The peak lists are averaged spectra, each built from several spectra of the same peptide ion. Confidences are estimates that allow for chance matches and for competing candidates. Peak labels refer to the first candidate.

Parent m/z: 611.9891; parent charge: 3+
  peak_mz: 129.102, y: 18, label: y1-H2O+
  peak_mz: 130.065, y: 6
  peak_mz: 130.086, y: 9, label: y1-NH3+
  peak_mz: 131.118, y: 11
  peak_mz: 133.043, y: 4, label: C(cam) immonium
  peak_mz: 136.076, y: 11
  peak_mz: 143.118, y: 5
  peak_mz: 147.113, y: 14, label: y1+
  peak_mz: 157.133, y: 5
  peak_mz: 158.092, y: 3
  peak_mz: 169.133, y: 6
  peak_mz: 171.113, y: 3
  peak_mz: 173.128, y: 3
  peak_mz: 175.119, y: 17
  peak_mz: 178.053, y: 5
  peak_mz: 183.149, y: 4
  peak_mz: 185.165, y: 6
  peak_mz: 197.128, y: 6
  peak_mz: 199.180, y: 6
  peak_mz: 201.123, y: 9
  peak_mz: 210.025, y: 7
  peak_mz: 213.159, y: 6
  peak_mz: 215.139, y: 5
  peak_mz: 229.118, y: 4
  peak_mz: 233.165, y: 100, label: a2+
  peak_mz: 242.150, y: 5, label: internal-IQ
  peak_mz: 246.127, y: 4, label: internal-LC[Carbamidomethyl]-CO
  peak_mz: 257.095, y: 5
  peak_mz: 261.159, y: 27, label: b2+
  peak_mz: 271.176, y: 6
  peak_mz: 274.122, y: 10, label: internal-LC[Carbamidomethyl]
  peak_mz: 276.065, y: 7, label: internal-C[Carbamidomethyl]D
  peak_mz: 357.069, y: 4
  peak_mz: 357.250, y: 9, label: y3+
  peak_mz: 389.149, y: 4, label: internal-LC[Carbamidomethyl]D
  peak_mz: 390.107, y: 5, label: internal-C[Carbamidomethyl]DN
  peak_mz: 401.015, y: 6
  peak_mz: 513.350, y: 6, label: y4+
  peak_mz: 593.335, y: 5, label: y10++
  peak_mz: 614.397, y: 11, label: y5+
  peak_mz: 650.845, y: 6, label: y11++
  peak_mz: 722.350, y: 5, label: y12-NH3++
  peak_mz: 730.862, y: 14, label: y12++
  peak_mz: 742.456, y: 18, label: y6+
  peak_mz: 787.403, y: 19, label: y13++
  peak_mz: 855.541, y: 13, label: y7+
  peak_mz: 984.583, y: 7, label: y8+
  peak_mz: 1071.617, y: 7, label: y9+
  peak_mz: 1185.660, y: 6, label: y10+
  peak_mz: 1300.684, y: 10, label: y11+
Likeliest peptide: FILC[Carbamidomethyl]DNSEIQTRPIK (prob. 0.99)
PTMs: carbamidomethylation on C4
Bonds covered: 12 of 14
Taxon: Escherichia coli
Order not shown by the fragments: F1-I2, P13-I14

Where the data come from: The sample is from Escherichia coli. Fragmented using HCD.